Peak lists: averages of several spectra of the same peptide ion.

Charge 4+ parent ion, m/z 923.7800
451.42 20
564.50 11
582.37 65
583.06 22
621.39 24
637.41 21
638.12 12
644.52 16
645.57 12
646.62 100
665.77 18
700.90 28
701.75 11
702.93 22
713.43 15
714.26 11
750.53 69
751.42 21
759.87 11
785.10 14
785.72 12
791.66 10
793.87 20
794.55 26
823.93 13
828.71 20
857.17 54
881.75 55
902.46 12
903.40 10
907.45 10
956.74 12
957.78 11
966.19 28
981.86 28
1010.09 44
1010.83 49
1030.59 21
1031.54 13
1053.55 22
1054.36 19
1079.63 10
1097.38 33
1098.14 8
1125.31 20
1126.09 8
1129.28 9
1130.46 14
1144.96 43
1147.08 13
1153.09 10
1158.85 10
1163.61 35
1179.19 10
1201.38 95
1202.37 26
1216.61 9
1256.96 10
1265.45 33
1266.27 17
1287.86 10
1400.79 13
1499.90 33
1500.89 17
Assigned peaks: 451.42 -> y1, 564.50 -> y2, 582.37 -> y8++, 621.39 -> y3, 644.52 -> b3, 646.62 -> y9++, 702.93 -> y10++, 791.66 -> y5, 823.93 -> y12++, 857.17 -> b15-H2O++, 881.75 -> y13++, 966.19 -> b17++, 981.86 -> y15++, 1010.09 -> y16++, 1030.59 -> b7, 1031.54 -> b7 13C, 1053.55 -> y17++, 1097.38 -> y18++, 1144.96 -> b20++, 1147.08 -> y19++, 1163.61 -> y8, 1201.38 -> b21++, 1216.61 -> b9, 1265.45 -> b22++, 1287.86 -> b10, 1400.79 -> b11, 1499.90 -> b12, 1500.89 -> b12 13C
Proposed peptide: (itraq8)-ILLESGLGEALVSSGLSDELLQPQFGIGLK(itraq8), probability 0.99
Calculated monoisotopic mass: 3691.0909 Da
Explained intensity: 59%
Source protein: Presequence protease 1, chloroplastic/mitochondrial (PREP1, Q9LJL3)
Protein's organism: Arabidopsis thaliana
Residues the ladder does not order: I1-L3, E4-L7, G8-E9, L16-S17, E19-L20, P23-F25, G26-I27

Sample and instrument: Organism of origin: Arabidopsis thaliana. Peptide fragmentation: CID. The fragment scans are low resolution (about ±0.5 m/z).